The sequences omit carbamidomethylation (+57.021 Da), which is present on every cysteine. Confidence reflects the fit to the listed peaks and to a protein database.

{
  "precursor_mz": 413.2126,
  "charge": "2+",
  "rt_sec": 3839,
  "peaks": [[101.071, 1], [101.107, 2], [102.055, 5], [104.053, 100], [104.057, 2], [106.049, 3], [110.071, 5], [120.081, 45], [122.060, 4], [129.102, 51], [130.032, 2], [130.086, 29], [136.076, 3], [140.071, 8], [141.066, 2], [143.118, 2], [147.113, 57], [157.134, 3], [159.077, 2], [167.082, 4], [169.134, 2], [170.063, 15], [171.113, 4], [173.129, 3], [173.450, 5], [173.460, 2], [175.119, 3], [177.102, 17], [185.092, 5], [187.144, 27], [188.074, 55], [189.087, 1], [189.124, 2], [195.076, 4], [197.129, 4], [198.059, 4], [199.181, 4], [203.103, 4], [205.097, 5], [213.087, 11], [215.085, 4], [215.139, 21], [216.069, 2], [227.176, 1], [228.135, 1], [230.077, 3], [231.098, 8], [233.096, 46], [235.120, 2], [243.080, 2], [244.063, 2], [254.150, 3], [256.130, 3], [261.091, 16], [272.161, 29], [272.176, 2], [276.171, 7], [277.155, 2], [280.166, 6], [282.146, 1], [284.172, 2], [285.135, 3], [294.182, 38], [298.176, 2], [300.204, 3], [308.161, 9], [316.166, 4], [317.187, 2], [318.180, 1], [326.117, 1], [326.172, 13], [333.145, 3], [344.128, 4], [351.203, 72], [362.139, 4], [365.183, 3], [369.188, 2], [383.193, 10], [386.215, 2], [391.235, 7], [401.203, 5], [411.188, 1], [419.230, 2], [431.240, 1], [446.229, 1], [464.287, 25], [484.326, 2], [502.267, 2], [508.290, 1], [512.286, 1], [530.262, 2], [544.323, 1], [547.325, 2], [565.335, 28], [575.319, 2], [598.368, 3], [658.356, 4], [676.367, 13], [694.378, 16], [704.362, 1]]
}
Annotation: 101.11: imm K; 102.06: imm E; 104.05: imm M; 120.08: imm F; 129.10: y1-H2O+; 130.09: y1-NH3+; 143.12: int LG-CO; 147.11: y1+; 171.11: int LG; 177.10: int GF-CO; 187.14: int TL-CO; 197.13: int TL-H2O; 203.10: int ET-CO; 205.10: int GF; 213.09: int ET-H2O; 215.14: int TL; 231.10: int ET; 233.10: a2+; 243.08: b2-H2O+; 254.15: int TLG-H2O; 261.09: b2+; 272.16: int TLG; 276.17: y2-H2O+; 277.16: y2-NH3+; 294.18: y2+; 318.18: int LGF; 344.13: b3-H2O+; 351.20: y3+; 362.14: b3+; 401.20: int ETLG; 419.23: int TLGF; 464.29: y4+; 547.33: y5-H2O+; 565.34: y5+; 676.37: y6-H2O+; 694.38: y6+
Likeliest peptide: METLGFK
Confidence: 99%
Modifications: none
Theoretical neutral mass: 824.4102 Da
Matched intensity: 73%
Bond coverage: 6 of 6
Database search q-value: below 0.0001
Measured neutral mass: 824.411 Da
Order taken from the database: none

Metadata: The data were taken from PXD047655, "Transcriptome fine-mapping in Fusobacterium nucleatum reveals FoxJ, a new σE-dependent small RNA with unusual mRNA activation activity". Sampled organism(s): Fusobacterium nucleatum subsp. nucleatum ATCC 23726. Sample details: strain: ATCC 23726; material: cells; genome: NZ_CP028109.1. Protease used: trypsin. Note that the data were acquired on Orbitrap Fusion with HCD fragmentation.